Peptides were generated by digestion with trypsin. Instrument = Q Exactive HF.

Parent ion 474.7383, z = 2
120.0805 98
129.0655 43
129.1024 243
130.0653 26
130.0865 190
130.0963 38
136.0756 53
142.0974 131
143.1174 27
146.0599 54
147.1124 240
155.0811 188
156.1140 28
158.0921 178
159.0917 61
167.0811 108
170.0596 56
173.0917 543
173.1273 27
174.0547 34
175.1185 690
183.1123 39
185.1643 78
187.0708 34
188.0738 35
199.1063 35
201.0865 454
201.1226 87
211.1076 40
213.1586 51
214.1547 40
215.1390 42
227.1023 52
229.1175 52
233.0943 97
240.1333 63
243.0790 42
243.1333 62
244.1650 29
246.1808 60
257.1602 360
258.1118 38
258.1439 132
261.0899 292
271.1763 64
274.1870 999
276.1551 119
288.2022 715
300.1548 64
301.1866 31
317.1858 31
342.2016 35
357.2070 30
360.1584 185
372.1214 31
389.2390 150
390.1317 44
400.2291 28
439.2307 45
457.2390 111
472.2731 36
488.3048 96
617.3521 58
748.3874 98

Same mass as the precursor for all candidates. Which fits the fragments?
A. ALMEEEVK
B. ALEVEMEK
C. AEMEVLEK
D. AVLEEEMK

Answer: C
Matched b and y fragment ions: 2 for A, 2 for B, 7 for C and 1 for D.

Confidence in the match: very strong
Annotated peaks:
173.0917	a2
201.0865	b2
129.1024	y1-H2O
147.1124	y1
130.0865	y1-NH3
360.1584	internal MEV
389.2390	y3
258.1439	y2-H2O
276.1551	y2
748.3874	y6
488.3048	y4
617.3521	y5
390.1317	internal EME
342.2016	internal EVL
372.1214	internal EME-H2O